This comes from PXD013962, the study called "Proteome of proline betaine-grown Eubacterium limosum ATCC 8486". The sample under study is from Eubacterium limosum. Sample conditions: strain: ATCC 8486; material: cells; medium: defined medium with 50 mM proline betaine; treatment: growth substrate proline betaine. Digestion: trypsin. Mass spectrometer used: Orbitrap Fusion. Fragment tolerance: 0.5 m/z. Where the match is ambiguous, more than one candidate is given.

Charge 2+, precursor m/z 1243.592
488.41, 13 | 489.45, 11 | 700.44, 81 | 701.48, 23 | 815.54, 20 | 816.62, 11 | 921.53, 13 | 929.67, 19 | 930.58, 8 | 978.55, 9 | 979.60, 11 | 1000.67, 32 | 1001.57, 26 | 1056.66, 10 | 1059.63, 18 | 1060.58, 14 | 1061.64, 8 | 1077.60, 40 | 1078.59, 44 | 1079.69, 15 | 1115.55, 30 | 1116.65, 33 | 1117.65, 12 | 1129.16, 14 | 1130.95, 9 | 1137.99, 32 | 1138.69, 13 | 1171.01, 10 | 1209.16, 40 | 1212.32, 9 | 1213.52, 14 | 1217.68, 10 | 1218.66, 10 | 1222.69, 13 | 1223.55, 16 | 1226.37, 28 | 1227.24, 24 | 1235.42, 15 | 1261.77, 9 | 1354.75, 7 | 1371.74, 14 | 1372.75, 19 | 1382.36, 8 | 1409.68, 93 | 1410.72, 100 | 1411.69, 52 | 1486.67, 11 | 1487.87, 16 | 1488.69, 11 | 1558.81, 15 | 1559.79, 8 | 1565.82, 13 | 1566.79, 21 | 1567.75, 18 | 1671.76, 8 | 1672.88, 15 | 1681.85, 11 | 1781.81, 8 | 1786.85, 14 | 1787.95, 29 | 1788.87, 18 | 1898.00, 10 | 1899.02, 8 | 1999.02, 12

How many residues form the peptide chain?
22 residues.

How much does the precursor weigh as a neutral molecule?
Neutral mass = 2 × (m/z − 1.00728) = 2485.169 Da.

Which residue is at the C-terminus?
Arginine, symbol R.

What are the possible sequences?
LVYLTDTDGVYMDANDPDSIIR (secure)

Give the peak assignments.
{"y4": 488.41, "y6": 700.44, "y7": 815.54, "y9": 1000.67, "y10": 1115.55, "y12": 1409.68, "y14": 1565.82, "y16": 1781.81, "y20²⁺": 1137.99, "b8": 921.53, "b9": 978.55, "b10": 1077.60, "b12": 1371.74, "b13": 1486.67, "b15": 1671.76, "b16": 1786.85, "b18": 1999.02, "b10-H2O": 1059.63, "b11-H2O": 1222.69, "b12-NH3": 1354.75, "y6 isotope": 701.48, "y7 isotope": 816.62, "b10-H2O isotope": 1060.58, "y12 isotope": 1410.72}

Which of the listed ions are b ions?
b8, b9, b10, b12, b13, b15, b16 and b18.

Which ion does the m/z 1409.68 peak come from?
You are looking at y12 at m/z 1409.68, which corresponds to the last 12 residues (YMDANDPDSIIR), charge 1+.

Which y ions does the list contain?
y4, y6, y7, y9, y10, y12, y14, y16 and y20.